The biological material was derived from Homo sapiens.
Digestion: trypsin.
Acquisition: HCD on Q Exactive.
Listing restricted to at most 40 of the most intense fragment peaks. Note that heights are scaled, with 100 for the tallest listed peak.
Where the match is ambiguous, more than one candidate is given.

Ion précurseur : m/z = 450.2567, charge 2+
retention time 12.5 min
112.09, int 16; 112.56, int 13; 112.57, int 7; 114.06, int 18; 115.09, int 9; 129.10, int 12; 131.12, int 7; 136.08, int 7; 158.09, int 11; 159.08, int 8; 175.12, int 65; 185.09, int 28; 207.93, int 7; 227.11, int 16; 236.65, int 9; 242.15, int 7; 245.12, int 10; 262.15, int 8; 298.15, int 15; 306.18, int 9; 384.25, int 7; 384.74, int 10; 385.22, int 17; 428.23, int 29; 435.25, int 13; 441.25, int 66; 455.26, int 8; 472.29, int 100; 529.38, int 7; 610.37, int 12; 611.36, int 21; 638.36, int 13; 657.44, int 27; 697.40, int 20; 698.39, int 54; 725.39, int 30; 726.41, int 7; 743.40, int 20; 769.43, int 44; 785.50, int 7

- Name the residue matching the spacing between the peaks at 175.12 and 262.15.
  For a gap of 87.03, the match is serine (S), with residue mass 87.03.

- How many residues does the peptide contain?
  Peptide length = 8 residues.

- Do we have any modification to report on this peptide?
  Yes, it is modified: acetylation on the N-terminus.

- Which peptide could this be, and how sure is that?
  (ac)-AASRPLSR
Match confidence: 0.99

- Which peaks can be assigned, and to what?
  112.09 R-NH3 immonium, 114.06 b1, 158.09 y1-NH3, 159.08 internal-AS, 175.12 y1, 185.09 b2, 236.65 y4(2+), 245.12 y2-NH3, 262.15 y2, 306.18 y5-NH3(2+), 385.22 y7-NH3(2+), 428.23 b4, 441.25 p-H2O(2+), 455.26 y4-NH3, 472.29 y4, 610.37 a6, 611.36 y5-NH3, 638.36 b6, 697.40 a7, 698.39 y6-NH3, 725.39 b7, 769.43 y7-NH3

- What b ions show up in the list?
  b1, b2, b4, b6 and b7.

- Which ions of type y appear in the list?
  y1, y2 and y4.